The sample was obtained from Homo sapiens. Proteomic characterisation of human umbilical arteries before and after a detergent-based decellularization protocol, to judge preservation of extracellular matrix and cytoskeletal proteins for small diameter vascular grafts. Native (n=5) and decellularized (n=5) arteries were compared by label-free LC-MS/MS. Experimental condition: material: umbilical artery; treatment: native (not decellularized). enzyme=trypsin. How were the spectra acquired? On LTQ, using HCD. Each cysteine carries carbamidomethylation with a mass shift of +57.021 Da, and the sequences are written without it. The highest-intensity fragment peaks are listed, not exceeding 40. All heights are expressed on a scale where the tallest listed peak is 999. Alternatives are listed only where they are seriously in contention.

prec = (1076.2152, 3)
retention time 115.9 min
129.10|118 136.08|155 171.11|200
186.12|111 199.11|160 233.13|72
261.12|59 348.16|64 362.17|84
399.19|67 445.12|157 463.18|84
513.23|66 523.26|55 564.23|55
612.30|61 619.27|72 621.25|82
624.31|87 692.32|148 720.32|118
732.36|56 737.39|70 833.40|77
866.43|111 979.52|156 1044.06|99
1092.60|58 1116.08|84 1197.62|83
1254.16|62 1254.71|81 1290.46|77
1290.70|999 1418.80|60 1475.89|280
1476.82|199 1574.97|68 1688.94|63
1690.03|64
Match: TPYSDGVLYGSPTAENVGKPTIIEITAYNR (99%)
Modifications: none | Theoretical neutral mass: 3225.6194 Da | Precursor mass error: +1.4 ppm | Cleavages seen: 17 of 29 | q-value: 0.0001 | Source protein: Epsilon-sarcoglycan (SGCE, O43556) | Location: 107-136 | Species: Homo sapiens | Observed mass: 3225.624 Da | Residues whose order the peaks leave open: T1-P2, S4-D5, G10-S11, P12-E15, N16-G18, P20-T21, A27-R30
Labelled peaks:
129.10|118[unknown] 136.08|155[immonium Y] 171.11|200[a2]
186.12|111[internal-GK] 199.11|160[b2] 233.13|72[internal-PY-CO]
261.12|59[internal-PY] 348.16|64[internal-PYS] 362.17|84[b3]
399.19|67[internal-PTAE] 445.12|157[unknown] 463.18|84[internal-PYSD]
513.23|66[internal-PTAEN] 523.26|55[y4] 564.23|55[b5]
612.30|61[internal-PTAENV] 619.27|72[internal-PYSDGV] 621.25|82[b6]
624.31|87[y5] 692.32|148[a7] 720.32|118[b7]
732.36|56[unknown] 737.39|70[y6] 833.40|77[b8]
866.43|111[y7] 979.52|156[y8] 1044.06|99[y19 2+]
1092.60|58[y9] 1116.08|84[y21 2+] 1197.62|83[y22 2+]
1254.16|62[y23 2+] 1254.71|81[unknown] 1290.46|77[unknown]
1290.70|999[y11] 1418.80|60[y12] 1475.89|280[unknown]
1476.82|199[unknown] 1574.97|68[unknown] 1688.94|63[y15]
1690.03|64[unknown]